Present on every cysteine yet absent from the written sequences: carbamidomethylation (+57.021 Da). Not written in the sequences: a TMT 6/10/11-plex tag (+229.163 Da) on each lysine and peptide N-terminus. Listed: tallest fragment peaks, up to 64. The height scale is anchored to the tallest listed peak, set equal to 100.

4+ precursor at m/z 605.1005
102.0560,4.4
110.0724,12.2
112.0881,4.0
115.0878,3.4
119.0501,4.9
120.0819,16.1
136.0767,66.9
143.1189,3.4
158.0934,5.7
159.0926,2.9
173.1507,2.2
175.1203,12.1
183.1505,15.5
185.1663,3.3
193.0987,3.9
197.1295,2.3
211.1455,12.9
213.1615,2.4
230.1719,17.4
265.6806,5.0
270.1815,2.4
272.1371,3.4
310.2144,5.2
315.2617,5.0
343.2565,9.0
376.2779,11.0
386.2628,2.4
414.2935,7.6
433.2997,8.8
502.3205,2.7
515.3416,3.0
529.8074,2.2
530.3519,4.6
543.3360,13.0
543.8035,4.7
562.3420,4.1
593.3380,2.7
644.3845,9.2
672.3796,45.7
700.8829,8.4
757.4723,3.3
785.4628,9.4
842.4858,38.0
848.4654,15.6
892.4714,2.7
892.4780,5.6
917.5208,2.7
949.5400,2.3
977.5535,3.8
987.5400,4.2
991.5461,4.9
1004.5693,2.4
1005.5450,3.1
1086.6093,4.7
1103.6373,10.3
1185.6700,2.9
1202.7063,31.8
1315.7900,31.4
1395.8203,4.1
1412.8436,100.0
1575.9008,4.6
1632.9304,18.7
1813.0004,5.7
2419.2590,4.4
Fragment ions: 175.1203: y1 +R, 848.4654: y8, 1004.5693: y9 +R, 1103.6373: y10 +V, 1202.7063: y11 +V, 1315.7900: y12 +L, 1412.8436: y13 +P, 1575.9008: y14 +Y, 1632.9304: y15 +G, 343.2565: b1 +L, 414.2935: b2 +A, 543.3360: b3 +E, 672.3796: b4 +E, 785.4628: b5 +I, 842.4858: b6 +G, 1005.5450: b7 +Y, 158.0934: y1-NH3, 272.1371: y3-NH3, 1086.6093: y10-NH3, 543.8035: y10-NH3²⁺, 1185.6700: y11-NH3, 593.3380: y11-NH3²⁺, 987.5400: b7-H2O, 1395.8203: b11-H2O, 315.2617: a1, 515.3416: a3, 644.3845: a4, 757.4723: a5, 977.5535: a7, 183.1505: internal-PL-CO, 185.1663: internal-LV-CO, 211.1455: internal-PL, 213.1615: internal-LV, 270.1815: internal-VLG, 310.2144: internal-PLV, 102.0560: E immonium, 112.0881: R-NH3 immonium, 136.0767: Y immonium, 230.1719: cleaved tag
ID: LAEEIGYPLVVRPSYVLGGR (prob. 99%)
PTMs: only the fixed ones
Molecular formula: C109[13C]4H182N27[15N]O30
Calculated monoisotopic mass: 2416.3681 Da
Error: +2.0 ppm
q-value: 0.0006
From protein: Carbamoyl phosphate synthase large chain (carB2, Q0K8Y0)
Taxon: Cupriavidus necator
Neutral mass: 2416.373 Da

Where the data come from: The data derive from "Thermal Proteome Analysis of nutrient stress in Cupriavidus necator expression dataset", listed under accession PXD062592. organism=Cupriavidus necator H16. Recorded for this sample: strain: H16; material: cells. The proteins had been digested by trypsin. Mass spectrometer used: Q Exactive. Peaks come from MaxQuant's processed lists, in which most multiply charged fragments are given as 1+.